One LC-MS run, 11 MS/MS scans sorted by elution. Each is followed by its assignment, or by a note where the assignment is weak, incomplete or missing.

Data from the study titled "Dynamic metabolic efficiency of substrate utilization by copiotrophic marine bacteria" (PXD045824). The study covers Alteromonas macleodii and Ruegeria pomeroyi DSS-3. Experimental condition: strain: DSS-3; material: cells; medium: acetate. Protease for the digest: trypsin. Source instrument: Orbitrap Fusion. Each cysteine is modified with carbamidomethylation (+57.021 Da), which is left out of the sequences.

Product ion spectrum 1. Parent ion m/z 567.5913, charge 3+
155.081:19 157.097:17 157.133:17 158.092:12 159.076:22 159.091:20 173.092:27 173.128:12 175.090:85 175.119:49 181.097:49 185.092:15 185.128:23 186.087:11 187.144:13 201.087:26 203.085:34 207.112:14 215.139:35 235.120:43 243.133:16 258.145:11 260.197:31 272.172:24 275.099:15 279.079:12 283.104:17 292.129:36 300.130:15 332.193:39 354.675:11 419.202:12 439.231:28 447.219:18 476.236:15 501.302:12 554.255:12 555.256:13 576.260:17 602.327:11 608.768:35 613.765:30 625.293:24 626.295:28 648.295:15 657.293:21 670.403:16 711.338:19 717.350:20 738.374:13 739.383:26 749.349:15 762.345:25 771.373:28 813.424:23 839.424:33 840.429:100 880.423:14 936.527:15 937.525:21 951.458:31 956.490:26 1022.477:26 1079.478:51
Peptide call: MAPSPHGPYWEDGQK with an M+1 precursor
ID confidence: secure
Backbone bonds with an ion: 9 of 14 | Species: Ruegeria pomeroyi | Precursor neutral mass: 1699.752 Da (M+1 peak)
Fragment ions:
| m/z | ion |
|---|---|
| 332.19 | y3 |
| 447.22 | y4 |
| 576.26 | y5 |
| 762.35 | y6 |
| 1022.48 | y8 |
| 1079.48 | y9 |
| 608.77 | y10++ |
| 657.29 | y11++ |
| 749.35 | y13++ |
| 203.09 | b2 |
| 258.15 | y2-NH3 |
| 648.30 | y11-H2O++ |
| 175.09 | a2 |
| 419.20 | internal-PSPH |
| 159.09 | immonium W |

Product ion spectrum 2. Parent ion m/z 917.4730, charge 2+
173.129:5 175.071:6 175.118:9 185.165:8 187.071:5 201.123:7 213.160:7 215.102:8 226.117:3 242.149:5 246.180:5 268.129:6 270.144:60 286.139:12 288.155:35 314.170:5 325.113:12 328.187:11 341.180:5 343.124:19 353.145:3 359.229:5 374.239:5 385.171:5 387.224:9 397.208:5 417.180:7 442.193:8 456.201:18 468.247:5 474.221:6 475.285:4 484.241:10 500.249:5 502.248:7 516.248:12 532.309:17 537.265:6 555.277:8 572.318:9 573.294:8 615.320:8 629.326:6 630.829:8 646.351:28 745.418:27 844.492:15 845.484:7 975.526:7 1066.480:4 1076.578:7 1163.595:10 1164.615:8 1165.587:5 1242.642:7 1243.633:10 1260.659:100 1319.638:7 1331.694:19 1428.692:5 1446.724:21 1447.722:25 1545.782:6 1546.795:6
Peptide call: SSIVDAPSTMVVNGTQVK with an M+1 precursor
ID confidence: secure
Backbone bonds with an ion: 15 of 17 | Species: Ruegeria pomeroyi | Precursor neutral mass: 1832.931 Da (M+1 peak)
Fragment ions:
| m/z | ion |
|---|---|
| 246.18 | y2 |
| 374.24 | y3 |
| 475.29 | y4 |
| 532.31 | y5 |
| 646.35 | y6 |
| 745.42 | y7 |
| 844.49 | y8 |
| 975.53 | y9 |
| 1076.58 | y10 |
| 1163.60 | y11 |
| 1260.66 | y12 |
| 630.83 | y12++ |
| 1331.69 | y13 |
| 1446.72 | y14 |
| 1545.78 | y15 |
| 175.07 | b2 |
| 288.16 | b3 |
| 387.22 | b4 |
| 502.25 | b5 |
| 573.29 | b6 |
| 629.33 | y6-NH3 |
| 1242.64 | y12-H2O |
| 1243.63 | y12-NH3 |
| 270.14 | b3-H2O |
| 484.24 | b5-H2O |
| 555.28 | b6-H2O |
| 359.23 | a4 |
| 173.13 | internal-SI-CO |
| 185.17 | internal-IV-CO |
| 187.07 | internal-DA |
| 201.12 | internal-SI |
| 213.16 | internal-IV |
| 215.10 | internal-VD |
| 286.14 | internal-VDA |
| 328.19 | internal-IVD |
| 417.18 | internal-PSTM |
| 516.25 | internal-PSTMV |
| 1447.72 | y14 M+1 |
| 1546.80 | y15 M+1 |

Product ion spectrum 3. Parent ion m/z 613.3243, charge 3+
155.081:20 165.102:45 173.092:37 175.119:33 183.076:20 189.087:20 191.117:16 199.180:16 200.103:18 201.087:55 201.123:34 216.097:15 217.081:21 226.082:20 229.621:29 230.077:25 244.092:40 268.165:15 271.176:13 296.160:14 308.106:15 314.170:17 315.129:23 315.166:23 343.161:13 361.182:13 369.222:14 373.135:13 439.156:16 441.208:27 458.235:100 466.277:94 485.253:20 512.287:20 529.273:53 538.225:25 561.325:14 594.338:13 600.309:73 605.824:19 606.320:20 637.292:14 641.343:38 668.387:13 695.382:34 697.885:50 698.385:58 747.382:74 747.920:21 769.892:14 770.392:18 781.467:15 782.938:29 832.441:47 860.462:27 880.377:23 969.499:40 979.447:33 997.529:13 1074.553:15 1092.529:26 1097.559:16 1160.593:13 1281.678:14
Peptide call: AAGVDLDDDALLRPPGGGK with an M+1 precursor
ID confidence: favoured
Precursor neutral mass: 1836.951 Da (M+1 peak)
Fragment ions:
| m/z | ion |
|---|---|
| 512.29 | y6 |
| 668.39 | y7 |
| 781.47 | y8 |
| 769.89 | y15++ |
| 200.10 | b3 |
| 770.39 | y15++ M+1 |

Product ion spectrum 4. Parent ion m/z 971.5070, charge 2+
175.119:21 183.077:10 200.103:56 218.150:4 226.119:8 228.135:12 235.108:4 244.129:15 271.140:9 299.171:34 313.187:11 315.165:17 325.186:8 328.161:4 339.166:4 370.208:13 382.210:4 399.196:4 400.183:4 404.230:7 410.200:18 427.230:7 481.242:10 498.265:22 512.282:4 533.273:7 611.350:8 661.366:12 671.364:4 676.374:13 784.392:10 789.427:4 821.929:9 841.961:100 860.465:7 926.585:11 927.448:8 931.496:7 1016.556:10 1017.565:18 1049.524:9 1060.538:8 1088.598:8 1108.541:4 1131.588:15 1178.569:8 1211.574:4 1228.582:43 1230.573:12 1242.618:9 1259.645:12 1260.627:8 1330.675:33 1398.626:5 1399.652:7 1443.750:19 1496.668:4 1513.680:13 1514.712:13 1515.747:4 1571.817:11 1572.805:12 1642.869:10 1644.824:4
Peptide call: AQVAGAIAQAEAAQKEWAK with an M+1 precursor
ID confidence: probable
Backbone bonds with an ion: 16 of 18 | Species: Ruegeria pomeroyi | Precursor neutral mass: 1940.999 Da (M+1 peak)
Fragment ions:
| m/z | ion |
|---|---|
| 218.15 | y2 |
| 404.23 | y3 |
| 533.27 | y4 |
| 661.37 | y5 |
| 789.43 | y6 |
| 860.47 | y7 |
| 931.50 | y8 |
| 1060.54 | y9 |
| 1131.59 | y10 |
| 1259.65 | y11 |
| 1330.68 | y12 |
| 1443.75 | y13 |
| 1571.82 | y15 |
| 1642.87 | y16 |
| 821.93 | y16++ |
| 200.10 | b2 |
| 299.17 | b3 |
| 370.21 | b4 |
| 427.23 | b5 |
| 498.27 | b6 |
| 611.35 | b7 |
| 1242.62 | y11-NH3 |
| 183.08 | b2-NH3 |
| 410.20 | b5-NH3 |
| 481.24 | b6-NH3 |
| 228.14 | internal-QV |
| 271.14 | internal-AQA |
| 313.19 | internal-IAQ |
| 400.18 | internal-AQAE |

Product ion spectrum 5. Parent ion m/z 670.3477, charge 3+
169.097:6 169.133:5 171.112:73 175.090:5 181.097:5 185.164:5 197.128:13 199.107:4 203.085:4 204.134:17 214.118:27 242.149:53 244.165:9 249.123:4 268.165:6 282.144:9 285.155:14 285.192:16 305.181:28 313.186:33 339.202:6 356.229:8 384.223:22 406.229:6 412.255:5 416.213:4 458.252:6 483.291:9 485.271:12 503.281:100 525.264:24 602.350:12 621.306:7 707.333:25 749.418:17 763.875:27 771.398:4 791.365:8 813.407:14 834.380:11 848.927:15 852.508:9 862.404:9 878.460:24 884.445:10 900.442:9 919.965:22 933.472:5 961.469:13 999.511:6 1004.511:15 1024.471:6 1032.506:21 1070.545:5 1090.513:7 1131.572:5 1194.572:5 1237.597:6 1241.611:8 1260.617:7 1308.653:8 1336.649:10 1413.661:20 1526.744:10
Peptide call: no peptide assigned
Precursor neutral mass: 2008.021 Da

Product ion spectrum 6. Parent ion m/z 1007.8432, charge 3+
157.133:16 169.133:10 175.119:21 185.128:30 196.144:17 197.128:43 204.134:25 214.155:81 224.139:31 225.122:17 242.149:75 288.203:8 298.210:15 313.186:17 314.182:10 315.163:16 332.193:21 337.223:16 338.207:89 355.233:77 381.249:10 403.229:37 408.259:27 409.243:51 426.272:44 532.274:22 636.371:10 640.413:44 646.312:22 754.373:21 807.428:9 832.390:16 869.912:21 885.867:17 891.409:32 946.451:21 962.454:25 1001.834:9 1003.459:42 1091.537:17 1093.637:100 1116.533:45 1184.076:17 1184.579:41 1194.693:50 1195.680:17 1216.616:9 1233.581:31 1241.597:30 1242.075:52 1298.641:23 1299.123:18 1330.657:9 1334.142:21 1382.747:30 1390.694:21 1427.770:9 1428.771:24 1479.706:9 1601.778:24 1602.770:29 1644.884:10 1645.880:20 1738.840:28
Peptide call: QLLAIDGQGTTAIHSGQNVLGNWNEAQGK with an M+1 precursor
ID confidence: favoured
Alternative assignments: QLLAIDGQ[Deamidated]GTTAIHSGQNVLGNWNEAQGK (outside chance)
Species: Ruegeria pomeroyi | Precursor neutral mass: 3020.508 Da (M+1 peak)
Fragment ions under the best match:
| m/z | ion |
|---|---|
| 204.13 | y2 |
| 332.19 | y3 |
| 403.23 | y4 |
| 532.27 | y5 |
| 646.31 | y6 |
| 832.39 | y7 |
| 946.45 | y8 |
| 1003.46 | y9 |
| 1116.53 | y10 |
| 1601.78 | y15 |
| 1738.84 | y16 |
| 869.91 | y16++ |
| 1091.54 | y21++ |
| 1184.08 | y23++ |
| 1241.60 | y24++ |
| 242.15 | b2 |
| 355.23 | b3 |
| 426.27 | b4 |
| 314.18 | y3-H2O |
| 315.16 | y3-NH3 |
| 224.14 | b2-H2O |
| 225.12 | b2-NH3 |
| 337.22 | b3-H2O |
| 338.21 | b3-NH3 |
| 408.26 | b4-H2O |
| 409.24 | b4-NH3 |
| 636.37 | b6-H2O |
| 214.16 | a2 |
| 1001.83 | p-NH3+++ |
| 157.13 | internal-LA-CO |
| 185.13 | internal-LA |
| 298.21 | internal-LLA |
| 1184.58 | y23++ M+1 |
| 1602.77 | y15 M+1 |

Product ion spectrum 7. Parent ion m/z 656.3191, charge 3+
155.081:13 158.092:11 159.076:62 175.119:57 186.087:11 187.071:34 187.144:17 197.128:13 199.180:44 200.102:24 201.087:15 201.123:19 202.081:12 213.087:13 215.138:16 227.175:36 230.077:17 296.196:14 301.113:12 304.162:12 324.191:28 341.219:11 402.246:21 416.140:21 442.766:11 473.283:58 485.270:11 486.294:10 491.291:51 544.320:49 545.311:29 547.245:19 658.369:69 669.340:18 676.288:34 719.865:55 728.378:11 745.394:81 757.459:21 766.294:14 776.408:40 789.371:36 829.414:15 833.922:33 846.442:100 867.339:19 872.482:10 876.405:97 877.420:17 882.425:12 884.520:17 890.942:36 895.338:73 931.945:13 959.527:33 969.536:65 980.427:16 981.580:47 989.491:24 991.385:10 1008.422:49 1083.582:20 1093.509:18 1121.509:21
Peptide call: DANDLTNELLTSNAANLR with a sodium ion in place of a proton (+21.982 Da) (unlocalised)
ID confidence: probable
Species: Ruegeria pomeroyi | Precursor neutral mass: 1965.935 Da
Fragment ions:
| m/z | ion |
|---|---|
| 175.12 | y1 |
| 402.25 | y3 |
| 473.28 | y4 |
| 544.32 | y5 |
| 658.37 | y6 |
| 745.39 | y7 |
| 846.44 | y8 |
| 959.53 | y9 |
| 669.34 | y12++ |
| 719.87 | y13++ |
| 776.41 | y14++ |
| 833.92 | y15++ |
| 890.94 | y16++ |
| 187.07 | b2 |
| 301.11 | b3 |
| 416.14 | b4 |
| 895.34 | b8 |
| 1008.42 | b9 |
| 1121.51 | b10 |
| 158.09 | y1-NH3 |
| 829.41 | y8-NH3 |
| 882.43 | y16-NH3++ |
| 159.08 | a2 |
| 867.34 | a8 |
| 980.43 | a9 |
| 1093.51 | a10 |
| 186.09 | internal-AN |
| 187.14 | internal-LT-CO |
| 197.13 | internal-LT-H2O |
| 199.18 | internal-LL-CO |
| 202.08 | internal-SN |
| 215.14 | internal-LT |
| 227.18 | internal-LL |
| 230.08 | internal-ND |

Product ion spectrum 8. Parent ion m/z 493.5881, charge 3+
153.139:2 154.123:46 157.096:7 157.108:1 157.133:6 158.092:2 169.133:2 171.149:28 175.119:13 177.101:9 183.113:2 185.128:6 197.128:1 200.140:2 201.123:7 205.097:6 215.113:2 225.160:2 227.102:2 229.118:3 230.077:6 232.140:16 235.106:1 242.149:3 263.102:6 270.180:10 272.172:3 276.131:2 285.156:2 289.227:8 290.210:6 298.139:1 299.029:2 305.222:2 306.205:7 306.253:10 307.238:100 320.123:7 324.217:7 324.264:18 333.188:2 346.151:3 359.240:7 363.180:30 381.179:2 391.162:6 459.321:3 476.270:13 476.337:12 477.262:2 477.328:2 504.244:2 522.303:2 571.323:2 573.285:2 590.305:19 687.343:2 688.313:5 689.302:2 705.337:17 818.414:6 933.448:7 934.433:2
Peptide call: GVIAGFDLDNLMGR with an M+1 precursor
ID confidence: secure
Backbone bonds with an ion: 10 of 13 | Species: Ruegeria pomeroyi | Precursor neutral mass: 1477.742 Da (M+1 peak)
Fragment ions:
| m/z | ion |
|---|---|
| 175.12 | y1 |
| 232.14 | y2 |
| 363.18 | y3 |
| 476.27 | y4 |
| 590.31 | y5 |
| 705.34 | y6 |
| 818.41 | y7 |
| 933.45 | y8 |
| 157.10 | b2 |
| 270.18 | b3 |
| 157.11 | y1-H2O |
| 158.09 | y1-NH3 |
| 215.11 | y2-NH3 |
| 346.15 | y3-NH3 |
| 573.29 | y5-NH3 |
| 688.31 | y6-NH3 |
| 242.15 | internal-IAG |
| 320.12 | internal-GFD |
| 391.16 | internal-AGFD |

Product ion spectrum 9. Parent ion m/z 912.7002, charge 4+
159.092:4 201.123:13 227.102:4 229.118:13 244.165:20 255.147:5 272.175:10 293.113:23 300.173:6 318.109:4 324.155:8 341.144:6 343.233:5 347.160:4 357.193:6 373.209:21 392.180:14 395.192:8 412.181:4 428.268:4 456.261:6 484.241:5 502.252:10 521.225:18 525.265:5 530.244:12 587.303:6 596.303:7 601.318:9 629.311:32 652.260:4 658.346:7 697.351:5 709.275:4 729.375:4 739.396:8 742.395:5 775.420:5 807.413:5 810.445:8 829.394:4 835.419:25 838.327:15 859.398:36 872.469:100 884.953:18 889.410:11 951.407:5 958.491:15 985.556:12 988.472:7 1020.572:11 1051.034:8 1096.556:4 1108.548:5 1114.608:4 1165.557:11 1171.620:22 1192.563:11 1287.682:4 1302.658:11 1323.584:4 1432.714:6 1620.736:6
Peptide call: WLGVMPGFTNTLNDGQFVGTCVRPGLTPEETPR with an M+1 precursor
ID confidence: probable
Backbone bonds with an ion: 14 of 32 | Species: Ruegeria pomeroyi | Precursor neutral mass: 3646.772 Da (M+1 peak)
Fragment ions:
| m/z | ion |
|---|---|
| 272.18 | y2 |
| 829.39 | y7 |
| 1096.56 | y10 |
| 835.42 | y15++ |
| 884.95 | y16++ |
| 958.49 | y17++ |
| 1051.03 | y19++ |
| 1108.55 | y20++ |
| 1165.56 | y21++ |
| 988.47 | y27+++ |
| 300.17 | b2 |
| 357.19 | b3 |
| 456.26 | b4 |
| 587.30 | b5 |
| 255.15 | y2-NH3 |
| 428.27 | a4 |
| 159.09 | immonium W |

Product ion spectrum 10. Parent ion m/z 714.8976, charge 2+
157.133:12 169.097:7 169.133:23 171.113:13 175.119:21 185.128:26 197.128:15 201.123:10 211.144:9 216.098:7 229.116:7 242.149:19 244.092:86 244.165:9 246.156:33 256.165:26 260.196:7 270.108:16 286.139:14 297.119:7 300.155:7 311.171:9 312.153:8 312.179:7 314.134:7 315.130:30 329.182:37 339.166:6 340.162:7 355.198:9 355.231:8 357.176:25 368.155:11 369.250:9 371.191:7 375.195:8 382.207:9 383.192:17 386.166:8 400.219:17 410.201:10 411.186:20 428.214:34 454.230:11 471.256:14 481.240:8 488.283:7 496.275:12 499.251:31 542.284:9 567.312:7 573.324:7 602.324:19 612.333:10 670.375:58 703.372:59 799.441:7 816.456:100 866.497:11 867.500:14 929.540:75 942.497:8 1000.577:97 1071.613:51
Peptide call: AGDLAAILTNLEAR with an M+1 precursor
ID confidence: secure
Backbone bonds with an ion: 11 of 13 | Species: Ruegeria pomeroyi | Precursor neutral mass: 1427.781 Da (M+1 peak)
Fragment ions:
| m/z | ion |
|---|---|
| 175.12 | y1 |
| 246.16 | y2 |
| 375.20 | y3 |
| 488.28 | y4 |
| 602.32 | y5 |
| 703.37 | y6 |
| 816.46 | y7 |
| 929.54 | y8 |
| 1000.58 | y9 |
| 1071.61 | y10 |
| 244.09 | b3 |
| 357.18 | b4 |
| 428.21 | b5 |
| 499.25 | b6 |
| 612.33 | b7 |
| 471.26 | y4-NH3 |
| 400.22 | y7-NH3++ |
| 339.17 | b4-H2O |
| 410.20 | b5-H2O |
| 481.24 | b6-H2O |
| 216.10 | a3 |
| 329.18 | a4 |
| 157.13 | internal-LA-CO |
| 185.13 | internal-LA |
| 201.12 | internal-DL-CO |
| 229.12 | internal-DL |
| 256.17 | internal-LAA |
| 286.14 | internal-GDL |
| 300.16 | internal-DLA |
| 369.25 | internal-LAAI |
| 371.19 | internal-DLAA |

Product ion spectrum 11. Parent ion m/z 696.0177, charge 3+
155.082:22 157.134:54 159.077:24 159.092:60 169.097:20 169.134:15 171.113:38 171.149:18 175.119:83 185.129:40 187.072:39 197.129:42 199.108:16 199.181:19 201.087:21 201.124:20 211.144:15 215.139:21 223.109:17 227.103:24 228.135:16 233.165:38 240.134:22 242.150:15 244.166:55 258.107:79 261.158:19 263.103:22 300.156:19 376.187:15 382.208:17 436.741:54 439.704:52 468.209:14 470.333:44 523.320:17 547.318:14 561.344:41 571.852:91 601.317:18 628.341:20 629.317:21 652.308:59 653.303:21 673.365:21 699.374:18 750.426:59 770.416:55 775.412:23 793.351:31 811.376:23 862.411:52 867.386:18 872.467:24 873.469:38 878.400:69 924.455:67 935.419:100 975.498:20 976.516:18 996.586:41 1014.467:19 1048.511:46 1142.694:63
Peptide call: TGGPSGPWAILIGPEGGFSER with an M+1 precursor
ID confidence: probable
Backbone bonds with an ion: 9 of 20 | Species: Ruegeria pomeroyi | Precursor neutral mass: 2085.031 Da (M+1 peak)
Fragment ions:
| m/z | ion |
|---|---|
| 175.12 | y1 |
| 652.31 | y6 |
| 878.40 | y8 |
| 439.70 | y8++ |
| 935.42 | y9 |
| 468.21 | y9++ |
| 1048.51 | y10 |
| 673.37 | y13++ |
| 159.08 | b2 |
| 811.38 | b9 |
| 924.46 | b10 |
| 629.32 | y12-NH3++ |
| 793.35 | b9-H2O |
| 159.09 | immonium W |